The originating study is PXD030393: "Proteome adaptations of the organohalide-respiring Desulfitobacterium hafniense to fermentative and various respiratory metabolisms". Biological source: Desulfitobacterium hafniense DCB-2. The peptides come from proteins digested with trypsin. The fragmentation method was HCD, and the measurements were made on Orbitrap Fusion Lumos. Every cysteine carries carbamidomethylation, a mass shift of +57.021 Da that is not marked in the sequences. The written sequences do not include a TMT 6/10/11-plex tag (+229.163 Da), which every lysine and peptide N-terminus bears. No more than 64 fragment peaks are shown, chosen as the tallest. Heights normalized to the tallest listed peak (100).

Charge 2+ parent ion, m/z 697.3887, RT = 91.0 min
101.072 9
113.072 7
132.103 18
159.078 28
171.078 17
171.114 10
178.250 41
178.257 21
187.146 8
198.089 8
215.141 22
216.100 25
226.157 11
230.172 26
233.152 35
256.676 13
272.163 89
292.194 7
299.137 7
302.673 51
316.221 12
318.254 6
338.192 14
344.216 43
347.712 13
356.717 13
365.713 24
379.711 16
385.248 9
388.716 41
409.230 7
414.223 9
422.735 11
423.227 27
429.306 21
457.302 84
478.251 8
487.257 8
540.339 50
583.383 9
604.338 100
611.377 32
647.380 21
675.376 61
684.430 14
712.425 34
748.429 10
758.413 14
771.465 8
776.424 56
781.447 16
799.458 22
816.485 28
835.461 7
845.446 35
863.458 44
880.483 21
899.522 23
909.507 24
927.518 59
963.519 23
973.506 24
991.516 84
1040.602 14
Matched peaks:
m/z 132.103: y1 +L
m/z 233.152: y2 +T
m/z 344.216: b1 +N
m/z 457.302: b2 +L
m/z 604.338: b3 +M(ox)
m/z 675.376: b4 +A
m/z 776.424: b5 +T
m/z 863.458: b6 +S
m/z 991.516: b7 +Q
m/z 215.141: y2-H2O
m/z 272.163: y3-H2O
m/z 385.248: y4-H2O
m/z 540.339: b3-CH4SO
m/z 611.377: b4-CH4SO
m/z 712.425: b5-CH4SO
m/z 758.413: b5-H2O
m/z 799.458: b6-CH4SO
m/z 845.446: b6-H2O
m/z 927.518: b7-CH4SO
m/z 973.506: b7-H2O
m/z 1040.602: b8-CH4SO
m/z 316.221: a1
m/z 429.306: a2
m/z 647.380: a4
m/z 748.429: a5
m/z 835.461: a6
m/z 963.519: a7
m/z 159.078: internal GT
m/z 171.114: internal IG
m/z 198.089: internal SQ-H2O
m/z 216.100: internal SQ
m/z 101.072: imm(Q)
m/z 230.172: tag ion
Plausible peptides:
1) NLM(ox)ATSQIGTL	secure
Mods: oxidation on M3; Formula: C56[13C]4H105N14[15N]O20S; Error: +10.2 ppm; Explained intensity: 68%; Species: Desulfitobacterium hafniense; Cleavage: one end was not made by the enzyme; Order taken from the database: I8-G9